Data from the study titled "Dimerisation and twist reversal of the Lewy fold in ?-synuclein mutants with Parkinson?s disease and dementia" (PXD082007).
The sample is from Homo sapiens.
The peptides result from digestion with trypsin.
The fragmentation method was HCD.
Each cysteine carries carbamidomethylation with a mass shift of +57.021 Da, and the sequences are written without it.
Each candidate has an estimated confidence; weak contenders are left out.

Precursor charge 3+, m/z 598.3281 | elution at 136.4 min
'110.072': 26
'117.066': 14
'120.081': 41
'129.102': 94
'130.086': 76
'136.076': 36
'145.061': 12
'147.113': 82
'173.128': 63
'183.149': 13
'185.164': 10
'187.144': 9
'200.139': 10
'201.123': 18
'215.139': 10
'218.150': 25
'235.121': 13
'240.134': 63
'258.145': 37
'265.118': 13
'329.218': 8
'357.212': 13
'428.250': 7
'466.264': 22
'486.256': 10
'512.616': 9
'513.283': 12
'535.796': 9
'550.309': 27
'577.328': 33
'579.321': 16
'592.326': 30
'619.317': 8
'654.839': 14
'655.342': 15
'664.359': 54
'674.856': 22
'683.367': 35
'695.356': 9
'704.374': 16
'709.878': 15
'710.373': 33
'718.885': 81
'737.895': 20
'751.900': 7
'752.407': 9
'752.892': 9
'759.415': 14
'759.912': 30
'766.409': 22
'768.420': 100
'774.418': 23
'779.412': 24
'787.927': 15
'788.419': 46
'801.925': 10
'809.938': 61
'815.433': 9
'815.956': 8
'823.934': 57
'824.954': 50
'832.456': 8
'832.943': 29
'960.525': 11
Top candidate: GSLVAPDRLRFDFTAK
Confidence: firm, 99%
PTMs: none
Formula: C81H129N23O23
Calculated monoisotopic mass: 1791.9632 Da
Matched intensity: 71%
Protein: Alanine--tRNA ligase, cytoplasmic (AARS1, P49588)
Protein's organism: Homo sapiens
Neutral mass: 1791.962 Da
Residues whose order the peaks leave open: P6-D7, R8-D12
Assigned peaks: y1 +K at 147.113; y2 +A at 218.150; y4 +FT at 466.264; y9^2 at 577.328; y11^2 +PD at 683.367; y12^2 +A at 718.885; y13^2 +V at 768.420; y13^3 at 512.616; y14^2 +L at 824.954; y14^3 at 550.309; y15^3 +S at 579.321; b2 +GS at 145.061; b3 +L at 258.145; b4 +V at 357.212; b5 +A at 428.250; b12^2 at 664.359; b13^2 +F at 737.895; b14^2 +T at 788.419; b15^2 +A at 823.934; y1-18 at 129.102; y1-17 at 130.086; y2-18 at 200.139; y2-17 at 201.123; y11-17^2 at 674.856; y12-18^2 at 709.878; y12-17^2 at 710.373; y13-18^2 at 759.415; y13-17^2 at 759.912; y14-18^2 at 815.956; b3-18 at 240.134; b8-17 at 779.412; a2 at 117.066; a4 at 329.218; parent-18^3 at 592.326; imm F at 120.081